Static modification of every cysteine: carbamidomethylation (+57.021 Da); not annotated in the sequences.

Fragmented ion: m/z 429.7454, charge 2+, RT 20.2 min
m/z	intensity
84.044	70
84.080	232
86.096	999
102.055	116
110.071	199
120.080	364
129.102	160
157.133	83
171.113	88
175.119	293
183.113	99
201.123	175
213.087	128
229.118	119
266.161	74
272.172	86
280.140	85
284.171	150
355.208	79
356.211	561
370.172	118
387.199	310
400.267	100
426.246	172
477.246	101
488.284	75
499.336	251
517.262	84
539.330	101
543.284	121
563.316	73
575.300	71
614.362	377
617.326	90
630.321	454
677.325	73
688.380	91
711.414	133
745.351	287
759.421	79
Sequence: FPDVKPR [99%]
PTMs: none | Molecular formula: C40H63N11O10 | Theoretical neutral mass: 857.4759 Da | Precursor mass error: +0.4 ppm | Protein match: Cell-cycle-associated protein kinase GSK, putative (TGME49_265330, A0A125YY77) | Protein positions: 288-294 | Neutral mass: 857.476 Da
Peaks accounted for: K-NH3 immonium = 84.08, F immonium = 120.08, y1+ = 175.12, y2+ = 272.17, y6++ = 356.21, y3+ = 400.27, y4+ = 499.34, y5+ = 614.36, y6+ = 711.41

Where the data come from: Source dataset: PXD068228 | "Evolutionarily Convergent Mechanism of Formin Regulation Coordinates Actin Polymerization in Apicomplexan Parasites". The sample was obtained from Toxoplasma gondii ME49. The sample: strain: ME49; extract: in-gel tryptic digest. The peptides come from proteins digested with trypsin. Mass spectrometer: Orbitrap Eclipse.